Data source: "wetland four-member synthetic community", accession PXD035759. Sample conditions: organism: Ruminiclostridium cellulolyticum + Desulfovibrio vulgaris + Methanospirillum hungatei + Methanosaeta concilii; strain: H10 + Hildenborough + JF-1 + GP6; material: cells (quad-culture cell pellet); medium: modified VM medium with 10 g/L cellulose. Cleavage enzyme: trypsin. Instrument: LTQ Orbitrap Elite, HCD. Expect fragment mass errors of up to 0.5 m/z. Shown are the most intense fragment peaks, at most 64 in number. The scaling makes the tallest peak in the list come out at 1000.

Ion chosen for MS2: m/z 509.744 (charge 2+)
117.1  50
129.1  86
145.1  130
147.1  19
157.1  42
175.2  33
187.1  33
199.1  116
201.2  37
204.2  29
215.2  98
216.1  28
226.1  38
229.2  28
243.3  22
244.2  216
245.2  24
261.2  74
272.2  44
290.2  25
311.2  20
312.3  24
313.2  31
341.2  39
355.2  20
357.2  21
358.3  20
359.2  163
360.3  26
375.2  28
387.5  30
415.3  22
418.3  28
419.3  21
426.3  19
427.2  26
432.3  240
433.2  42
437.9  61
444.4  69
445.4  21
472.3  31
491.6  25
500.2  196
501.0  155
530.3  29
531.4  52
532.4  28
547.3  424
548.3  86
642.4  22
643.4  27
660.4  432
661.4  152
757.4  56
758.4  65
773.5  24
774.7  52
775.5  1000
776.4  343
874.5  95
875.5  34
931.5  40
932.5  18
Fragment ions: 147.1 = y1 | 204.2 = y2 | 261.2 = y3 | 375.2 = y4 | 432.3 = y5 | 547.3 = y6 | 660.4 = y7 | 775.5 = y8 | 874.5 = y9 | 931.5 = y10 | 145.1 = b2 | 244.2 = b3 | 359.2 = b4 | 472.3 = b5 | 129.1 = y1-H2O | 187.1 = y2-NH3 | 243.3 = y3-H2O | 357.2 = y4-H2O | 415.3 = y5-NH3 | 530.3 = y6-NH3 | 642.4 = y7-H2O | 643.4 = y7-NH3 | 757.4 = y8-H2O | 226.1 = b3-H2O | 341.2 = b4-H2O | 117.1 = a2 | 360.3 = b4+i | 433.2 = y5+i | 548.3 = y6+i | 661.4 = y7+i | 776.4 = y8+i | 875.5 = y9+i | 932.5 = y10+i
Top hit: SGVDLDGNGGK - very high, 99%
Molecular formula: C40H67N13O18
Matched intensity: 74%
Backbone bonds with an ion: 10 of 10
Protein's organism: Ruminiclostridium cellulolyticum
Order not shown by the fragments: none